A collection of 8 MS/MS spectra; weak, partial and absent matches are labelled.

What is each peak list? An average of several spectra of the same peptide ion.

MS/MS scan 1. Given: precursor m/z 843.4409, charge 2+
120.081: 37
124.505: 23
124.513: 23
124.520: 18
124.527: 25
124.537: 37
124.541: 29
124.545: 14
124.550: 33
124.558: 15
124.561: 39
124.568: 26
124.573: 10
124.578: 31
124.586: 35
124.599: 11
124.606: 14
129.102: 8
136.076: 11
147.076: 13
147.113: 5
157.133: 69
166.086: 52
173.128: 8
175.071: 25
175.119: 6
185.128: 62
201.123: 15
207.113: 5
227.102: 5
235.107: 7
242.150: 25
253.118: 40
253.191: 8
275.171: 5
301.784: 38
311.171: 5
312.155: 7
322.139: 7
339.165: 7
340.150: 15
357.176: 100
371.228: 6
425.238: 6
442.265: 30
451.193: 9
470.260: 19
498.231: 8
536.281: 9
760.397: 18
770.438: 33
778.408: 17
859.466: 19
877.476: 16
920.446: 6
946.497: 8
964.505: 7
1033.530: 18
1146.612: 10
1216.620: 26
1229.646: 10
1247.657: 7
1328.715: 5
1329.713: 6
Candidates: {"ALGDIPESHILTVSSF": "99%"}
Taxon: Escherichia coli
Assigned peaks:
120.081: 37 (imm(F))
124.505: 23 (?)
124.513: 23 (?)
124.520: 18 (?)
124.527: 25 (?)
124.537: 37 (?)
124.541: 29 (?)
124.545: 14 (?)
124.550: 33 (?)
124.558: 15 (?)
124.561: 39 (?)
124.568: 26 (?)
124.573: 10 (?)
124.578: 31 (?)
124.586: 35 (?)
124.599: 11 (?)
124.606: 14 (?)
129.102: 8 (?)
136.076: 11 (?)
147.076: 13 (SS-CO internal)
147.113: 5 (?)
157.133: 69 (a2)
166.086: 52 (y1)
173.128: 8 (TV-CO internal)
175.071: 25 (SS internal)
175.119: 6 (?)
185.128: 62 (b2)
201.123: 15 (TV internal)
207.113: 5 (?)
227.102: 5 (PE internal)
235.107: 7 (y2-H2O)
242.150: 25 (b3)
253.118: 40 (y2)
253.191: 8 (?)
275.171: 5 (?)
301.784: 38 (?)
311.171: 5 (?)
312.155: 7 (?)
322.139: 7 (y3-H2O)
339.165: 7 (b4-H2O)
340.150: 15 (y3)
357.176: 100 (b4)
371.228: 6 (?)
425.238: 6 (?)
442.265: 30 (a5)
451.193: 9 (PESH internal)
470.260: 19 (b5)
498.231: 8 (?)
536.281: 9 (?)
760.397: 18 (?)
770.438: 33 (?)
778.408: 17 (?)
859.466: 19 (?)
877.476: 16 (?)
920.446: 6 (b9)
946.497: 8 (?)
964.505: 7 (?)
1033.530: 18 (b10)
1146.612: 10 (b11)
1216.620: 26 (y11)
1229.646: 10 (b12-H2O)
1247.657: 7 (b12)
1328.715: 5 (b13-H2O)
1329.713: 6 (y12)

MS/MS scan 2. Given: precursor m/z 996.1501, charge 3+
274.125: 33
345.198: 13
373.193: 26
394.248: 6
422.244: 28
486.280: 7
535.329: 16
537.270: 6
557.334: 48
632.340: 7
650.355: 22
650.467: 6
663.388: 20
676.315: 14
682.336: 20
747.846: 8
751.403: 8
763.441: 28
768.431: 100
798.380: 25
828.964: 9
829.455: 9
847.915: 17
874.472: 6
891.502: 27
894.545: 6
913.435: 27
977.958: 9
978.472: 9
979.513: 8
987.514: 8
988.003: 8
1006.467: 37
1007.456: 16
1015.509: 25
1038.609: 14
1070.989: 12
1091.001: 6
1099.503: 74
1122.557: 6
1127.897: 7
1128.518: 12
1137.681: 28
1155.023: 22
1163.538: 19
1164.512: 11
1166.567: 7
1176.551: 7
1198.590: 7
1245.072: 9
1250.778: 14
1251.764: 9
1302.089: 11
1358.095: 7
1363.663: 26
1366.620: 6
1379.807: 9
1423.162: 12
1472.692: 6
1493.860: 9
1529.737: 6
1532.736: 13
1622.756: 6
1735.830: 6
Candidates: {"AMAVIDPVKLVIENYQGEGEMVTMPN[+0.9840]H": "80%", "AMAVIDPVKLVIEN[+0.9840]YQGEGEMVTMPNH": "10%"}
The site of the modification is ambiguous.
Taxon: Escherichia coli
Assigned peaks, taking the likeliest candidate:
274.125: 33 (b3)
345.198: 13 (a4)
373.193: 26 (b4)
394.248: 6 (?)
422.244: 28 (?)
486.280: 7 (b5)
535.329: 16 (?)
537.270: 6 (?)
557.334: 48 (?)
632.340: 7 (?)
650.355: 22 (?)
650.467: 6 (?)
663.388: 20 (?)
676.315: 14 (?)
682.336: 20 (?)
747.846: 8 (?)
751.403: 8 (?)
763.441: 28 (?)
768.431: 100 (?)
798.380: 25 (?)
828.964: 9 (b15²⁺)
829.455: 9 (b15²⁺ isotope)
847.915: 17 (?)
874.472: 6 (?)
891.502: 27 (?)
894.545: 6 (?)
913.435: 27 (?)
977.958: 9 (?)
978.472: 9 (?)
979.513: 8 (?)
987.514: 8 (?)
988.003: 8 (?)
1006.467: 37 (?)
1007.456: 16 (?)
1015.509: 25 (?)
1038.609: 14 (b10)
1070.989: 12 (?)
1091.001: 6 (?)
1099.503: 74 (?)
1122.557: 6 (?)
1127.897: 7 (?)
1128.518: 12 (?)
1137.681: 28 (b11)
1155.023: 22 (?)
1163.538: 19 (?)
1164.512: 11 (?)
1166.567: 7 (?)
1176.551: 7 (?)
1198.590: 7 (?)
1245.072: 9 (?)
1250.778: 14 (b12)
1251.764: 9 (b12 isotope)
1302.089: 11 (?)
1358.095: 7 (?)
1363.663: 26 (?)
1366.620: 6 (?)
1379.807: 9 (b13)
1423.162: 12 (?)
1472.692: 6 (?)
1493.860: 9 (b14)
1529.737: 6 (?)
1532.736: 13 (?)
1622.756: 6 (?)
1735.830: 6 (?)

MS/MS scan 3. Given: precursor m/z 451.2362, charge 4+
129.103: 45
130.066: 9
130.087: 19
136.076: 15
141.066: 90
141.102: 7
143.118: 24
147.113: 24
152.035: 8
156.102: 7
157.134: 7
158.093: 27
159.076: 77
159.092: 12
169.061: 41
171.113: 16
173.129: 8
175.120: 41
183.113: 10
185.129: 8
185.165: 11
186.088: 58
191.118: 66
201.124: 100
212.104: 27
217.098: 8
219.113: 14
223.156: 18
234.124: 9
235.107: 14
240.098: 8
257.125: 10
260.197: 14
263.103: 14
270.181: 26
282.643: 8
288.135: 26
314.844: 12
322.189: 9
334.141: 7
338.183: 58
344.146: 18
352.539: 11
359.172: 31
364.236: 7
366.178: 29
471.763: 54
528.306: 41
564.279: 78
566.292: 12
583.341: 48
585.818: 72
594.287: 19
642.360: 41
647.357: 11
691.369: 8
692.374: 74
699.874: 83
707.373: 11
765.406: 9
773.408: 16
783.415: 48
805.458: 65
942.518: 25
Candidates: {"ANAFDIDLHIKPEYR": "99%"}
Taxon: Escherichia coli
Assigned peaks:
129.103: 45 (?)
130.066: 9 (?)
130.087: 19 (?)
136.076: 15 (imm(Y))
141.066: 90 (?)
141.102: 7 (?)
143.118: 24 (?)
147.113: 24 (?)
152.035: 8 (?)
156.102: 7 (?)
157.134: 7 (?)
158.093: 27 (a2)
159.076: 77 (?)
159.092: 12 (?)
169.061: 41 (b2-NH3)
171.113: 16 (?)
173.129: 8 (?)
175.120: 41 (y1)
183.113: 10 (?)
185.129: 8 (?)
185.165: 11 (?)
186.088: 58 (b2)
191.118: 66 (AF-CO internal)
201.124: 100 (?)
212.104: 27 (?)
217.098: 8 (?)
219.113: 14 (AF internal)
223.156: 18 (?)
234.124: 9 (?)
235.107: 14 (FD-CO internal)
240.098: 8 (b3-NH3)
257.125: 10 (b3)
260.197: 14 (?)
263.103: 14 (FD internal)
270.181: 26 (?)
282.643: 8 (y4²⁺)
288.135: 26 (?)
314.844: 12 (y7³⁺)
322.189: 9 (?)
334.141: 7 (AFD internal)
338.183: 58 (y2)
344.146: 18 (DID internal)
352.539: 11 (y8³⁺)
359.172: 31 (?)
364.236: 7 (LHI internal)
366.178: 29 (DLH internal)
471.763: 54 (y7²⁺)
528.306: 41 (y8²⁺)
564.279: 78 (y4)
566.292: 12 (?)
583.341: 48 (?)
585.818: 72 (y9²⁺)
594.287: 19 (?)
642.360: 41 (y10²⁺)
647.357: 11 (?)
691.369: 8 (?)
692.374: 74 (y5)
699.874: 83 (y11²⁺)
707.373: 11 (?)
765.406: 9 (?)
773.408: 16 (y12²⁺)
783.415: 48 (?)
805.458: 65 (y6)
942.518: 25 (y7)

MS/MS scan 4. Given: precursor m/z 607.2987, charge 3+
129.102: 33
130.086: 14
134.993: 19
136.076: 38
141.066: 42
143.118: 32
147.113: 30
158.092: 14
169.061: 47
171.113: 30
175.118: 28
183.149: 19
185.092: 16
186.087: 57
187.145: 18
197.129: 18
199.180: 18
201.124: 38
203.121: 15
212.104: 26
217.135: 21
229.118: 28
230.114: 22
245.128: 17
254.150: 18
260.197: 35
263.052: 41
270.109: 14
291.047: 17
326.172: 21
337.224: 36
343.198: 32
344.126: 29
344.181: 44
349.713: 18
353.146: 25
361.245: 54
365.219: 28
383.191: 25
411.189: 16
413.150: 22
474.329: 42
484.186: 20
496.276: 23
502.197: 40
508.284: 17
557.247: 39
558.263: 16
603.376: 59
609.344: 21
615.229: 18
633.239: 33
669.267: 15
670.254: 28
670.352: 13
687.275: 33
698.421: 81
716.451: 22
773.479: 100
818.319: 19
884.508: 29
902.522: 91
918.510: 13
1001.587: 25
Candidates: {"AN[+0.9840]PDMSAMVEGIELTLK": "99%"}
Taxon: Escherichia coli
Assigned peaks:
129.102: 33 (y1-H2O)
130.086: 14 (y1-NH3)
134.993: 19 (?)
136.076: 38 (?)
141.066: 42 (?)
143.118: 32 (?)
147.113: 30 (y1)
158.092: 14 (?)
169.061: 47 (b2-H2O)
171.113: 30 (?)
175.118: 28 (?)
183.149: 19 (?)
185.092: 16 (?)
186.087: 57 (?)
187.145: 18 (?)
197.129: 18 (?)
199.180: 18 (?)
201.124: 38 (?)
203.121: 15 (?)
212.104: 26 (?)
217.135: 21 (?)
229.118: 28 (?)
230.114: 22 (?)
245.128: 17 (?)
254.150: 18 (?)
260.197: 35 (y2)
263.052: 41 (?)
270.109: 14 (?)
291.047: 17 (?)
326.172: 21 (ELT-H2O internal)
337.224: 36 (?)
343.198: 32 (?)
344.126: 29 (PDM internal)
344.181: 44 (ELT internal)
349.713: 18 (?)
353.146: 25 (?)
361.245: 54 (y3)
365.219: 28 (?)
383.191: 25 (?)
411.189: 16 (?)
413.150: 22 (?)
474.329: 42 (y4)
484.186: 20 (?)
496.276: 23 (?)
502.197: 40 (PDMSA internal)
508.284: 17 (?)
557.247: 39 (?)
558.263: 16 (?)
603.376: 59 (y5)
609.344: 21 (?)
615.229: 18 (?)
633.239: 33 (PDMSAM internal)
669.267: 15 (?)
670.254: 28 (b7-H2O)
670.352: 13 (?)
687.275: 33 (?)
698.421: 81 (?)
716.451: 22 (y6)
773.479: 100 (y7)
818.319: 19 (?)
884.508: 29 (y8-H2O)
902.522: 91 (y8)
918.510: 13 (?)
1001.587: 25 (y9)

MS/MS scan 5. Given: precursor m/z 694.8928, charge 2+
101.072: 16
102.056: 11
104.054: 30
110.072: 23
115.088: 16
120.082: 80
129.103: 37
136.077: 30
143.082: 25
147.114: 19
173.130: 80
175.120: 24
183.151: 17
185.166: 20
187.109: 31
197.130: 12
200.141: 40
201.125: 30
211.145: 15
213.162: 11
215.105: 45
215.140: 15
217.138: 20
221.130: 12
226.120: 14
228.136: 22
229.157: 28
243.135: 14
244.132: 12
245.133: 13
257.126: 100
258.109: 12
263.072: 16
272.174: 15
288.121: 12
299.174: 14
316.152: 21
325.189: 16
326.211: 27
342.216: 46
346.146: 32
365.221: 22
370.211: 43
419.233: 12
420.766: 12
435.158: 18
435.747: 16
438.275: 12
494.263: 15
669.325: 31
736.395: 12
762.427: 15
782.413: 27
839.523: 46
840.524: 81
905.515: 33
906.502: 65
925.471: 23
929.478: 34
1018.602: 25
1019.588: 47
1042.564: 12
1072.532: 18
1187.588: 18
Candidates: {"AANIIGIQ[+0.9840]IEFAK": "99%"}
Taxon: Escherichia coli
Assigned peaks:
101.072: 16 (?)
102.056: 11 (imm(E))
104.054: 30 (?)
110.072: 23 (?)
115.088: 16 (a2)
120.082: 80 (imm(F))
129.103: 37 (y1-H2O)
136.077: 30 (?)
143.082: 25 (b2)
147.114: 19 (y1)
173.130: 80 (?)
175.120: 24 (?)
183.151: 17 (?)
185.166: 20 (?)
187.109: 31 (?)
197.130: 12 (?)
200.141: 40 (y2-H2O)
201.125: 30 (y2-NH3)
211.145: 15 (?)
213.162: 11 (?)
215.105: 45 (?)
215.140: 15 (?)
217.138: 20 (?)
221.130: 12 (?)
226.120: 14 (?)
228.136: 22 (?)
229.157: 28 (?)
243.135: 14 (?)
244.132: 12 (?)
245.133: 13 (?)
257.126: 100 (b3)
258.109: 12 (?)
263.072: 16 (?)
272.174: 15 (?)
288.121: 12 (?)
299.174: 14 (ANI internal)
316.152: 21 (?)
325.189: 16 (?)
326.211: 27 (?)
342.216: 46 (a4)
346.146: 32 (?)
365.221: 22 (y3)
370.211: 43 (b4)
419.233: 12 (?)
420.766: 12 (?)
435.158: 18 (?)
435.747: 16 (?)
438.275: 12 (?)
494.263: 15 (y4)
669.325: 31 (?)
736.395: 12 (y6)
762.427: 15 (?)
782.413: 27 (?)
839.523: 46 (?)
840.524: 81 (?)
905.515: 33 (?)
906.502: 65 (y8)
925.471: 23 (?)
929.478: 34 (?)
1018.602: 25 (?)
1019.588: 47 (y9)
1042.564: 12 (?)
1072.532: 18 (?)
1187.588: 18 (?)

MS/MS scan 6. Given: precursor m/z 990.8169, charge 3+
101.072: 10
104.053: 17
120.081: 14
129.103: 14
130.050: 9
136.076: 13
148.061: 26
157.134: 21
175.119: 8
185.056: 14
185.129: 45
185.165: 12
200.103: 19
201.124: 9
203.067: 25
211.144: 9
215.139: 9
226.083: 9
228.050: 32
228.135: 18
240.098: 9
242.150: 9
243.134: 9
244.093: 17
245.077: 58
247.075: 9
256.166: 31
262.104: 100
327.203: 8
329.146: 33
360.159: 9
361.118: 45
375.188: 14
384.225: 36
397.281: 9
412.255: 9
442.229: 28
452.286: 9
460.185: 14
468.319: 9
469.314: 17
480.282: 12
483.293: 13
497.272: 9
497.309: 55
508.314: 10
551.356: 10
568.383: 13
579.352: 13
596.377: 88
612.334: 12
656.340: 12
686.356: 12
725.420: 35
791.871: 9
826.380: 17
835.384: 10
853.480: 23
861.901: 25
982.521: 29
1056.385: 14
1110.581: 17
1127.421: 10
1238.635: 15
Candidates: {"ALAQLVEQEQQDDGGSALAVLVNDMINE": "90%"}
Assigned peaks:
101.072: 10 (imm(Q))
104.053: 17 (imm(M))
120.081: 14 (?)
129.103: 14 (?)
130.050: 9 (y1-H2O)
136.076: 13 (?)
148.061: 26 (y1)
157.134: 21 (a2)
175.119: 8 (?)
185.056: 14 (?)
185.129: 45 (b2)
185.165: 12 (?)
200.103: 19 (AQ internal)
201.124: 9 (?)
203.067: 25 (?)
211.144: 9 (?)
215.139: 9 (?)
226.083: 9 (?)
228.050: 32 (?)
228.135: 18 (IN internal)
240.098: 9 (?)
242.150: 9 (QL internal)
243.134: 9 (?)
244.093: 17 (y2-H2O)
245.077: 58 (y2-NH3)
247.075: 9 (DM internal)
256.166: 31 (b3)
262.104: 100 (y2)
327.203: 8 (LVN internal)
329.146: 33 (VND internal)
360.159: 9 (DMI internal)
361.118: 45 (NDM internal)
375.188: 14 (y3)
384.225: 36 (b4)
397.281: 9 (LAVL internal)
412.255: 9 (AQLV internal)
442.229: 28 (LVND internal)
452.286: 9 (?)
460.185: 14 (VNDM internal)
468.319: 9 (?)
469.314: 17 (a5)
480.282: 12 (b5-NH3)
483.293: 13 (?)
497.272: 9 (?)
497.309: 55 (b5)
508.314: 10 (?)
551.356: 10 (?)
568.383: 13 (a6)
579.352: 13 (b6-NH3)
596.377: 88 (b6)
612.334: 12 (?)
656.340: 12 (?)
686.356: 12 (?)
725.420: 35 (b7)
791.871: 9 (?)
826.380: 17 (?)
835.384: 10 (?)
853.480: 23 (b8)
861.901: 25 (?)
982.521: 29 (b9)
1056.385: 14 (?)
1110.581: 17 (b10)
1127.421: 10 (?)
1238.635: 15 (b11)

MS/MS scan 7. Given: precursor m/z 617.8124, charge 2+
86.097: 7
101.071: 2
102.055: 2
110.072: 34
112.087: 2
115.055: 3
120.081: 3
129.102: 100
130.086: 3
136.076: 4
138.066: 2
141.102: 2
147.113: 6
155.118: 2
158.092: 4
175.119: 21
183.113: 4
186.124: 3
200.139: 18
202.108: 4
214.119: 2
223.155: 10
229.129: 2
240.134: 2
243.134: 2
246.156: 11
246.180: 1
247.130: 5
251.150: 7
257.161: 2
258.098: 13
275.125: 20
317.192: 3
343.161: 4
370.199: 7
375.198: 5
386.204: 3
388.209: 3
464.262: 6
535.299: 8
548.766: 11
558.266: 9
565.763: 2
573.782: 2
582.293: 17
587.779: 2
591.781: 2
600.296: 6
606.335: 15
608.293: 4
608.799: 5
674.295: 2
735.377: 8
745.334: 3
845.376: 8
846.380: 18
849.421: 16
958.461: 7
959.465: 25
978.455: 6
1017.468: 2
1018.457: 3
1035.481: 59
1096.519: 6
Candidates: {"AKGENEAAFAAR": "99%"}
Taxon: Escherichia coli
Assigned peaks:
86.097: 7 (?)
101.071: 2 (?)
102.055: 2 (imm(E))
110.072: 34 (?)
112.087: 2 (imm(R-NH3))
115.055: 3 (?)
120.081: 3 (imm(F))
129.102: 100 (?)
130.086: 3 (?)
136.076: 4 (?)
138.066: 2 (?)
141.102: 2 (?)
147.113: 6 (?)
155.118: 2 (?)
158.092: 4 (y1-NH3)
175.119: 21 (y1)
183.113: 4 (b2-NH3)
186.124: 3 (?)
200.139: 18 (b2)
202.108: 4 (?)
214.119: 2 (?)
223.155: 10 (?)
229.129: 2 (y2-NH3)
240.134: 2 (b3-NH3)
243.134: 2 (?)
246.156: 11 (y2)
246.180: 1 (?)
247.130: 5 (?)
251.150: 7 (?)
257.161: 2 (b3)
258.098: 13 (?)
275.125: 20 (?)
317.192: 3 (y3)
343.161: 4 (?)
370.199: 7 (?)
375.198: 5 (?)
386.204: 3 (b4)
388.209: 3 (?)
464.262: 6 (y4)
535.299: 8 (y5)
548.766: 11 (?)
558.266: 9 (?)
565.763: 2 (?)
573.782: 2 (y11-NH3²⁺)
582.293: 17 (y11²⁺)
587.779: 2 (?)
591.781: 2 (?)
600.296: 6 (?)
606.335: 15 (y6)
608.293: 4 (?)
608.799: 5 (?)
674.295: 2 (?)
735.377: 8 (y7)
745.334: 3 (?)
845.376: 8 (?)
846.380: 18 (?)
849.421: 16 (y8)
958.461: 7 (?)
959.465: 25 (?)
978.455: 6 (y9)
1017.468: 2 (y10-H2O)
1018.457: 3 (y10-NH3)
1035.481: 59 (y10)
1096.519: 6 (?)

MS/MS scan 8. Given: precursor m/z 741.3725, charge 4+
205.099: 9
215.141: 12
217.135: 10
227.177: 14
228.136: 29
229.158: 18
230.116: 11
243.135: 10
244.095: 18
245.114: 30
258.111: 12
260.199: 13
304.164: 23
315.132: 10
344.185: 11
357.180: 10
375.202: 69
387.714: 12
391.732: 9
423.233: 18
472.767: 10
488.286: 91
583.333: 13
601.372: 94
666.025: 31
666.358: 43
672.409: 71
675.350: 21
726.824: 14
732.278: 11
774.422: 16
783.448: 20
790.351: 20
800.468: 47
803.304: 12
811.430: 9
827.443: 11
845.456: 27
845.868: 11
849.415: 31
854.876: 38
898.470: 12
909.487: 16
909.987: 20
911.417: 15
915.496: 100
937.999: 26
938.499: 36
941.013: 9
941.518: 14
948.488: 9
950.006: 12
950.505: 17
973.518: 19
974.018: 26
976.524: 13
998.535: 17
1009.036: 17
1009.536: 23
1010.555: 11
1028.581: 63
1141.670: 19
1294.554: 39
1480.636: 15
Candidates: {"AADTEDEAKFSEWVELLLDQALLAER": "99%"}
Taxon: Escherichia coli
Assigned peaks:
205.099: 9 (?)
215.141: 12 (EL-CO internal)
217.135: 10 (?)
227.177: 14 (LL internal)
228.136: 29 (?)
229.158: 18 (?)
230.116: 11 (a3)
243.135: 10 (EL internal)
244.095: 18 (DQ internal)
245.114: 30 (?)
258.111: 12 (b3)
260.199: 13 (?)
304.164: 23 (y2)
315.132: 10 (DQA internal)
344.185: 11 (?)
357.180: 10 (LDQ internal)
375.202: 69 (y3)
387.714: 12 (?)
391.732: 9 (y7-H2O²⁺)
423.233: 18 (?)
472.767: 10 (?)
488.286: 91 (y4)
583.333: 13 (?)
601.372: 94 (y5)
666.025: 31 (?)
666.358: 43 (?)
672.409: 71 (y6)
675.350: 21 (?)
726.824: 14 (?)
732.278: 11 (b7)
774.422: 16 (?)
783.448: 20 (y7-NH3)
790.351: 20 (b14²⁺)
800.468: 47 (y7)
803.304: 12 (b8)
811.430: 9 (?)
827.443: 11 (?)
845.456: 27 (?)
845.868: 11 (b15-H2O²⁺)
849.415: 31 (?)
854.876: 38 (b15²⁺)
898.470: 12 (y8-NH3)
909.487: 16 (?)
909.987: 20 (?)
911.417: 15 (b16²⁺)
915.496: 100 (y8)
937.999: 26 (?)
938.499: 36 (?)
941.013: 9 (?)
941.518: 14 (?)
948.488: 9 (?)
950.006: 12 (?)
950.505: 17 (?)
973.518: 19 (?)
974.018: 26 (?)
976.524: 13 (?)
998.535: 17 (?)
1009.036: 17 (?)
1009.536: 23 (?)
1010.555: 11 (?)
1028.581: 63 (y9)
1141.670: 19 (y10)
1294.554: 39 (b12)
1480.636: 15 (b13)

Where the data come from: Derived from Escherichia coli. MS/MS fragmentation: HCD.